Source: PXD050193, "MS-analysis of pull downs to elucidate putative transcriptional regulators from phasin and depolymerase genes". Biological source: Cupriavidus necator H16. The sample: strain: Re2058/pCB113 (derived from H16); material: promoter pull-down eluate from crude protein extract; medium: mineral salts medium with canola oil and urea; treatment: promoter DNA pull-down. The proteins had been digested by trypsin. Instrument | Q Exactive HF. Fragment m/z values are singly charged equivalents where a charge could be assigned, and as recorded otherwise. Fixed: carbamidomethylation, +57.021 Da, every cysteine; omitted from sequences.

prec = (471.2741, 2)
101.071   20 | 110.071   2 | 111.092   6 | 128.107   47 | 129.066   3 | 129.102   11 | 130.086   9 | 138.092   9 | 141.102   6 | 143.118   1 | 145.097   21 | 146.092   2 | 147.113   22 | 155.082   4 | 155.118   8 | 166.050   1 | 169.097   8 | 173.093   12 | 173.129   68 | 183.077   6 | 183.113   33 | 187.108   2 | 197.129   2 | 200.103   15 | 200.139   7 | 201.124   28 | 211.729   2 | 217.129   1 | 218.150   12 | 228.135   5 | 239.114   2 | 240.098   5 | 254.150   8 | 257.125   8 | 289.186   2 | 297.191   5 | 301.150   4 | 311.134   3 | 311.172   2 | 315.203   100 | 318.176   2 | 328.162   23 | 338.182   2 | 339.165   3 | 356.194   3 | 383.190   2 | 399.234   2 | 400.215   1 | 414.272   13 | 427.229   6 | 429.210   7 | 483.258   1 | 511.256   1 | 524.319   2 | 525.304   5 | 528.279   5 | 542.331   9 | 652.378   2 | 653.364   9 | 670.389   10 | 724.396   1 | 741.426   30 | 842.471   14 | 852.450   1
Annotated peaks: {"y1": 147.113, "y2": 218.150, "y3": 315.203, "y4": 414.272, "y5": 542.331, "y6": 670.389, "y7": 741.426, "y8": 842.471, "b2": 201.124, "b4": 400.215, "b5": 528.279, "b7": 724.396, "y1-H2O": 129.102, "y1-NH3": 130.086, "y2-H2O": 200.139, "y3-H2O": 297.191, "y5-NH3": 525.304, "y6-NH3": 653.364, "b2-H2O": 183.113, "b3-H2O": 254.150, "b4-NH3": 383.190, "b5-NH3": 511.256, "a2": 173.129, "internal PA-CO": 141.102, "internal TA-CO": 145.097, "internal TA-H2O": 155.082, "internal PA": 169.097, "internal TA": 173.093, "internal VP": 197.129, "internal AQ": 200.103, "internal QV": 228.135, "internal QQ": 257.125, "internal TAQ": 301.150, "internal AQQ": 328.162, "internal QQV": 356.194, "internal AQQV": 427.229, "internal TAQQ": 429.210, "Q immonium": 101.071}
Matches:
#1 VTAQQVPAK (prob. 99%)
Calculated monoisotopic mass: 940.5342 Da; Intensity explained: 82%; Bonds covered: 8 of 8; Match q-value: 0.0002; Protein's organism: Cupriavidus necator; Neutral mass: 940.534 Da